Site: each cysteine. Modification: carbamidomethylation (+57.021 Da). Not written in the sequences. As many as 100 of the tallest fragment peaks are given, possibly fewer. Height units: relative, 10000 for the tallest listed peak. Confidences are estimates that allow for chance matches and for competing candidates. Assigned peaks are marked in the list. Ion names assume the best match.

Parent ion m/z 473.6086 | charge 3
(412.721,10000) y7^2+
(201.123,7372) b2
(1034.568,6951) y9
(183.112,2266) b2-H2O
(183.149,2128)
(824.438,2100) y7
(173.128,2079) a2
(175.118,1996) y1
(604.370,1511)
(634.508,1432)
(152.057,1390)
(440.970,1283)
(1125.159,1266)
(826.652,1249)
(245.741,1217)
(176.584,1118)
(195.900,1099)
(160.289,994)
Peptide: ISALPIHGVELNR
Certainty: highly likely
Next best: none
Mods: none
Mass error: -0.1 ppm
Intensity explained: 69%
Protein match: Zinc finger protein lin-13 (lin-13, Q11107)
Position in protein: 1103-1115
Organism: Caenorhabditis elegans
Measured neutral mass: 1417.804 Da

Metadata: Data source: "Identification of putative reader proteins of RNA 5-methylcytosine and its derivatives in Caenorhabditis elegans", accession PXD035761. Sample organism: Caenorhabditis elegans. Experimental condition: material: whole worm lysate, RNA bait pulldown; time: gravid adult; medium: NGM plates with E. coli HB101. Digested with trypsin. Instrument used: Q Exactive. These are deconvoluted peaks, so an ion of higher charge, the precursor included, can appear at its 1+ m/z.